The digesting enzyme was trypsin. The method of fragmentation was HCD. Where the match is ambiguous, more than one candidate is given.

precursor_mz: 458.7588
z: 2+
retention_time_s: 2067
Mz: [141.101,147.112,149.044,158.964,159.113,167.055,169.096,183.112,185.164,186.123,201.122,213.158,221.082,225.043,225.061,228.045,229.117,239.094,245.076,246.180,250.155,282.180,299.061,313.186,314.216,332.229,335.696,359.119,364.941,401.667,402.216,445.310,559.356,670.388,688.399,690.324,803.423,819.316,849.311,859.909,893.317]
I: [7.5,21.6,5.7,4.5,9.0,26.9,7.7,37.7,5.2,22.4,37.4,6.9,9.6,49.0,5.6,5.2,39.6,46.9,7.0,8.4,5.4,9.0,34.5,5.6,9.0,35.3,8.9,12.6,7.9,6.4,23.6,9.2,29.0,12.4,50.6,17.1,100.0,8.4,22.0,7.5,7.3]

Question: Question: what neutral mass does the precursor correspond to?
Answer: Subtract 1.00728 from the m/z and multiply the result by 2: 915.503 Da.

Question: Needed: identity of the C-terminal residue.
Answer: Lysine (K)

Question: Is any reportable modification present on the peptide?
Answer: Yes, it has carbamidomethylation on K6.

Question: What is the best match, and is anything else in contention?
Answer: LDENLK(cam)K (90%)

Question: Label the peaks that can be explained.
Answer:
147.112 y1
201.122 a2
229.117 b2
245.076 internal DE
314.216 y2-H2O
332.229 y2
335.696 y5-H2O²⁺
359.119 internal DEN
402.216 y6²⁺
445.310 y3
559.356 y4
670.388 y5-H2O
688.399 y5
803.423 y6